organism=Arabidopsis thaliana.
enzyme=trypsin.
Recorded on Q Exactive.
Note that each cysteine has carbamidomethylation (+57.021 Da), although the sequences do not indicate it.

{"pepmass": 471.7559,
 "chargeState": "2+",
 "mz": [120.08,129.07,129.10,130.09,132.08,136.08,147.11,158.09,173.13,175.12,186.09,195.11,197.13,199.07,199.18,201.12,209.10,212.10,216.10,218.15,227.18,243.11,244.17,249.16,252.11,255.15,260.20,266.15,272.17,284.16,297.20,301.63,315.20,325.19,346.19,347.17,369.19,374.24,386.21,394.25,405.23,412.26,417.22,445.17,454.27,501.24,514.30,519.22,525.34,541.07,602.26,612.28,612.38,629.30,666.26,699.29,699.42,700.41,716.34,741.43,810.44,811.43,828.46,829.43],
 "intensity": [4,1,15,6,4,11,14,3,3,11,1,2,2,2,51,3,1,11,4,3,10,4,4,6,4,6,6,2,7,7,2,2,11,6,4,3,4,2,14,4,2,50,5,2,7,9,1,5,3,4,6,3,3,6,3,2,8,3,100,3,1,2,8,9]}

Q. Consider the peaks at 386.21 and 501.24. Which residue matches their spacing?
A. Peak-to-peak difference 115.03; matches aspartate (D), residue mass 115.03.

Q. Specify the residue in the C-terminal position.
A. Arginine, symbol R.

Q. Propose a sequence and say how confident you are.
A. LISQDNPR
Estimated confidence: 99%

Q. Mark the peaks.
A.
y6 716.34
a2 199.18
y3 386.21
y1 175.12
internal NP 212.10
b2 227.18
y4 501.24
y7 829.43
y2 272.17
y5 629.30
y2-NH3 255.15
internal SQ 216.10
y3-NH3 369.19
internal IS-CO 173.13
y5-NH3 612.28
y1-NH3 158.09
internal IS 201.12
internal SQDN 445.17